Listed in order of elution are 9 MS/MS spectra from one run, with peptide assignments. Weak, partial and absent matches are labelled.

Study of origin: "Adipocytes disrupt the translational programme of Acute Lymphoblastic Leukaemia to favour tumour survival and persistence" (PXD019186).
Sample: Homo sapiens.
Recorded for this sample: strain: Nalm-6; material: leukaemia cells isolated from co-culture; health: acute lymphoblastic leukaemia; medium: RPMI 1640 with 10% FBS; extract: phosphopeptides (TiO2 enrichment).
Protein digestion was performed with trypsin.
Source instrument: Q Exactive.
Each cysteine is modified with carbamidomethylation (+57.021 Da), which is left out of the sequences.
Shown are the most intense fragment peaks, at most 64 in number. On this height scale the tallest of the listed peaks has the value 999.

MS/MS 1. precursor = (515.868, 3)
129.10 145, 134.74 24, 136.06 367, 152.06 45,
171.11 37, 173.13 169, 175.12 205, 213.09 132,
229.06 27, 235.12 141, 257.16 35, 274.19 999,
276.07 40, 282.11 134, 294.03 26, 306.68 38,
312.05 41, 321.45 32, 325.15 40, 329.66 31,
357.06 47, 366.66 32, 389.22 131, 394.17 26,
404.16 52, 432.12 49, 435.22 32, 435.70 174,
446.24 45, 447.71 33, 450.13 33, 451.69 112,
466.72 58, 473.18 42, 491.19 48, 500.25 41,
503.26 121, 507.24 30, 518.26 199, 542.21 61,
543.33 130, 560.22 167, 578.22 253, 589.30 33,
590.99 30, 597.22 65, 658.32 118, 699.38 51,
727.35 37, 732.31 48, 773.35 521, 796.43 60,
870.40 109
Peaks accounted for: y1 = 175.12 | y2 = 274.19 | y3 = 389.22 | y4 = 518.26 | y5 = 589.30 | b3 = 404.16 | b4 = 491.19 | b5 = 578.22 | y2-NH3 = 257.16 | y4-H2O = 500.25 | y6-H3PO4 = 658.32 | y6-H3PO4^2 = 329.66 | y7-H3PO4 = 773.35 | y8-H3PO4 = 870.40 | y8-H3PO4^2 = 435.70 | b4-H2O = 473.18 | b5-H2O = 560.22 | int. PD = 213.09 | int. CD = 276.07 | int. CDSS = 450.13
Shortlist:
* KCDSSPDS(ph)AEDVR (99%)
Share of listed intensity explained: 59%
Observed mass: 1544.582 Da
Residues whose order the peaks leave open: K1-D3, P6-S8

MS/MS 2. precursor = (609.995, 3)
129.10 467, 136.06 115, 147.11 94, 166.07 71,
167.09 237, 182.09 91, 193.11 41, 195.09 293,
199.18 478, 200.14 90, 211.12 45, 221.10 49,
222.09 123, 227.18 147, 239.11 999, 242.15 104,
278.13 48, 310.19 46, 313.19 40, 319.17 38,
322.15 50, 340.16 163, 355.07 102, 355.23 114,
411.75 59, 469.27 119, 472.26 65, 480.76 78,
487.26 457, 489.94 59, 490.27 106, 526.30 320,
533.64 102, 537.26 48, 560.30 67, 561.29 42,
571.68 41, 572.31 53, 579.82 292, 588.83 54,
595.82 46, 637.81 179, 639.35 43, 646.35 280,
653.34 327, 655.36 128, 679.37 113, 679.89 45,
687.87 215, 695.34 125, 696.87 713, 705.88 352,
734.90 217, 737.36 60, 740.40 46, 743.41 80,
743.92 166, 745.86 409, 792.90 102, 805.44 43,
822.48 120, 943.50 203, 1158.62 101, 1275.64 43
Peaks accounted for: y1 = 147.11 | y4 = 469.27 | y5 = 526.30 | y8 = 822.48 | y8^2 = 411.75 | y12^2 = 637.81 | y14^2 = 737.36 | b2 = 227.18 | b3 = 355.23 | y1-H2O = 129.10 | y8-NH3 = 805.44 | y12-H3PO4^2 = 588.83 | y15-NH3^2 = 792.90 | b14-H3PO4^2 = 679.89 | a2 = 199.18
Shortlist:
* ILQAKPTSS(ph)PAKGPPQK (65%)
* ILQAKPTS(ph)SPAKGPPQK (20%)
* ILQAKPT(ph)SSPAKGPPQK (15%)
The doubt is over which residue is modified.
Observed mass: 1826.963 Da

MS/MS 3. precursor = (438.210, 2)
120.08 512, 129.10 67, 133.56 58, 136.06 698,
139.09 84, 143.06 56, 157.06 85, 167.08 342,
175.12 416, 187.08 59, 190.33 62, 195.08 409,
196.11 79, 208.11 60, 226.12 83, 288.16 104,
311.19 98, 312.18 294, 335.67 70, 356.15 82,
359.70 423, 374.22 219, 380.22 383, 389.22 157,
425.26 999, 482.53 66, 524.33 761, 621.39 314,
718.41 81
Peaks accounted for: y1 = 175.12 | y2 = 312.18 | y3 = 425.26 | y4 = 524.33 | y5 = 621.39 | y5^2 = 311.19 | b2-H3PO4 = 157.06 | p-H3PO4^2 = 389.22
Shortlist:
* SS(ph)PVLHR (70%)
* S(ph)SPVLHR (30%)
The doubt is over which residue is modified.
Observed mass: 874.405 Da

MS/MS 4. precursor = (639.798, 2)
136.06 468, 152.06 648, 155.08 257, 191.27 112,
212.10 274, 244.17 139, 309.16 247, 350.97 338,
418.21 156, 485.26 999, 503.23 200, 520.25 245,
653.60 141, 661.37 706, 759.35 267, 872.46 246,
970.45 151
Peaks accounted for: y2 = 244.17 | y7 = 759.35 | b2 = 155.08 | b3 = 212.10 | b4 = 309.16 | b6 = 520.25 | y7-H3PO4 = 661.37 | y9-H3PO4 = 872.46 | y10-H3PO4^2 = 485.26 | b6-NH3 = 503.23
Shortlist:
* PGGPPNPPGPS(ph)PK (90%)
Share of listed intensity explained: 64%
Observed mass: 1277.581 Da
Residues whose order the peaks leave open: P1-G2, P5-N6, P7-S11, P12-K13

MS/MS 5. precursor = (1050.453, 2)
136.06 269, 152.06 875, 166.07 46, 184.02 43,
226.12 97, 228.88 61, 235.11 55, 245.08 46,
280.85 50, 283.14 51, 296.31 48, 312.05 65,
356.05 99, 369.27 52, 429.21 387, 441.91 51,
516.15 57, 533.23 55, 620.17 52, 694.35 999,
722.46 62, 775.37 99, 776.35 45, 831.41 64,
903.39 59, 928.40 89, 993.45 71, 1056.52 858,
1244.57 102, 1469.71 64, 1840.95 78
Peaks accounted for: y4 = 429.21 | y7 = 694.35 | y8 = 831.41 | y10 = 1056.52 | y12 = 1244.57 | y14 = 1469.71 | b2 = 235.11 | b5-H3PO4 = 533.23 | int. PQ = 226.12 | int. PQG = 283.14
Shortlist:
* YAQTS(ph)PQGMPQHPPAPQGQ (75%)
* YAQT(ph)SPQGMPQHPPAPQGQ (15%)
The doubt is over which residue is modified.
Observed mass: 2098.891 Da

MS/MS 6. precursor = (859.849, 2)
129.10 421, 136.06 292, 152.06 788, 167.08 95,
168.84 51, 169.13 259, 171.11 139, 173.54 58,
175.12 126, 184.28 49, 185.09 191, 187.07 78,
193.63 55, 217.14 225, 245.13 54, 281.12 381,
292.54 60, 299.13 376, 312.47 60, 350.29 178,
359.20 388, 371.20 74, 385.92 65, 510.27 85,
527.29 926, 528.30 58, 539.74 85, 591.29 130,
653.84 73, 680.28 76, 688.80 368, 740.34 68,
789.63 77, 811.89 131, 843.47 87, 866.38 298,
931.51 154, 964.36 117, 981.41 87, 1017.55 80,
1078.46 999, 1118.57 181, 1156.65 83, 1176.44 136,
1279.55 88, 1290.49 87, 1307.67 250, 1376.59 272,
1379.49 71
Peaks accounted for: y1 = 175.12 | y3 = 359.20 | y8 = 964.36 | y10 = 1176.44 | y11 = 1290.49 | b2 = 245.13 | y5-H3PO4 = 591.29 | y8-H3PO4 = 866.38 | y9-H3PO4 = 981.41 | y10-H3PO4 = 1078.46 | y10-H3PO4^2 = 539.74 | y12-H3PO4 = 1279.55 | y13-H3PO4 = 1376.59 | y13-H3PO4^2 = 688.80 | a2 = 217.14 | int. PSN-H2O = 281.12 | int. PSN = 299.13
Shortlist:
* LMPSNPDSGMYS(ph)PSR (95%)
* LMPSNPDS(ph)GMYSPSR (5%)
The doubt is over which residue is modified.
Share of listed intensity explained: 44%
Observed mass: 1717.683 Da
Residues whose order the peaks leave open: L1-M2, P3-S4, P6-D7, S8-S12, P13-S14

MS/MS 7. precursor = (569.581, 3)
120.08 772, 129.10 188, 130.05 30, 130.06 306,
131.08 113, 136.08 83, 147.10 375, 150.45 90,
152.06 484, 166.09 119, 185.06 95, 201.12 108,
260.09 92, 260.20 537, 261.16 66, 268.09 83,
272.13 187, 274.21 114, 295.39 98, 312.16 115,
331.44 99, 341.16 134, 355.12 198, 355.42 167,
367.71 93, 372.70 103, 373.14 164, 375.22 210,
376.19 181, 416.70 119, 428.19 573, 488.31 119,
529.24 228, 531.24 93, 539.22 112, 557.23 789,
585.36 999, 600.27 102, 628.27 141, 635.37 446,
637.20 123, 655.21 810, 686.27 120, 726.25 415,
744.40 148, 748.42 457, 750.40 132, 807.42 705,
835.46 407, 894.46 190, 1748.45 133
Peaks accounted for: y2 = 260.20 | y3 = 375.22 | y4 = 488.31 | y5 = 635.37 | y6 = 750.40 | y7 = 807.42 | y8 = 894.46 | b2 = 272.13 | y1-H2O = 129.10 | b3-H2O = 341.16 | b4-H2O = 428.19 | b5-H2O = 557.23 | b6-H2O = 628.27 | int. SGD = 260.09 | int. DFL = 376.19 | Imm-F = 120.08
Shortlist:
* RN(deam)SSEAS(ph)SGDFLDLK (90%)
Share of listed intensity explained: 42%
Observed mass: 1705.721 Da
Residues whose order the peaks leave open: R1-N2, S3-S7, L14-K15

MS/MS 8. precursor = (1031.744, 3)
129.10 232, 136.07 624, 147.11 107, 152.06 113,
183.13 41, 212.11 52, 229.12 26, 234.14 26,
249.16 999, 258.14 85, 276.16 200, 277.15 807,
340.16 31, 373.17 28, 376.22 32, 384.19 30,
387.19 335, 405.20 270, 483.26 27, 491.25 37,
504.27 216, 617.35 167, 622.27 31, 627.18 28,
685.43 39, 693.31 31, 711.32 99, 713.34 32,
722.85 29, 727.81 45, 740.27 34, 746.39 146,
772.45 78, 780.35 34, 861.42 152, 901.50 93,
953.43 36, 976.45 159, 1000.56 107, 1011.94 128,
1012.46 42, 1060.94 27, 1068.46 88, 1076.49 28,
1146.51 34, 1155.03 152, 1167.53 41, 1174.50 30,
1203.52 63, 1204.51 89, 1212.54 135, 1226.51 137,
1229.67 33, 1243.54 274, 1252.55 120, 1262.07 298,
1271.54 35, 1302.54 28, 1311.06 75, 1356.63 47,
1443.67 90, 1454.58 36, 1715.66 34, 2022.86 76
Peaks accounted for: y1 = 147.11 | y2 = 276.16 | y3 = 405.20 | y4 = 504.27 | y5 = 617.35 | y6 = 746.39 | y7 = 861.42 | y8 = 976.45 | b2 = 277.15 | b3 = 376.22 | b4 = 491.25 | y1-H2O = 129.10 | y2-H2O = 258.14 | y3-H2O = 387.19 | y12-H3PO4 = 1454.58 | y12-H3PO4^2 = 727.81 | b14-H3PO4 = 1443.67 | a2 = 249.16 | int. VE = 229.12 | int. PNAG = 340.16 | Imm-Y = 136.07
Shortlist:
* YLVDGT(ph)KPNAGSEEIS(ph)S(ph)EDDELVEEK (65%)
* YLVDGTKPNAGS(ph)EEIS(ph)S(ph)EDDELVEEK (30%)
The doubt is over which residue is modified.
Observed mass: 3092.210 Da

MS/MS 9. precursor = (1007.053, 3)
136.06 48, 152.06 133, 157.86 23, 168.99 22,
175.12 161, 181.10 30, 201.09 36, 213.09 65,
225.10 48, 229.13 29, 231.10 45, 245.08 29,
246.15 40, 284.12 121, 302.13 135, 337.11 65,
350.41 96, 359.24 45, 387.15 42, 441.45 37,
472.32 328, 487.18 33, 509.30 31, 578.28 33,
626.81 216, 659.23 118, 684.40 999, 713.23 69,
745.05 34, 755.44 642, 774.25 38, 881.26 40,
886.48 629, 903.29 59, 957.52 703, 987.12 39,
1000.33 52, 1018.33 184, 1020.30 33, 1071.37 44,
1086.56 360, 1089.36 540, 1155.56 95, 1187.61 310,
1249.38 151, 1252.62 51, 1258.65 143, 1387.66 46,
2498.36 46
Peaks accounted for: y1 = 175.12 | y2 = 246.15 | y3 = 359.24 | y4 = 472.32 | y6 = 684.40 | y7 = 755.44 | y8 = 886.48 | y9 = 957.52 | y10 = 1086.56 | y11 = 1187.61 | y12 = 1258.65 | b2 = 225.10 | b4 = 487.18 | b6 = 659.23 | b7 = 774.25 | b8 = 903.29 | b9 = 1018.33 | b10 = 1089.36 | b11 = 1249.38 | b15^2 = 881.26 | y2-NH3 = 229.13 | int. EA = 201.09 | int. PD = 213.09 | int. TE = 231.10 | int. DE = 245.08 | int. APD = 284.12 | int. TEA = 302.13
Shortlist:
* HSMMGDDEDACS(ph)DTEATEAMAPDILAR (60%)
* HSMMGDDEDACSDT(ph)EATEAMAPDILAR (40%)
The doubt is over which residue is modified.
Observed mass: 3018.137 Da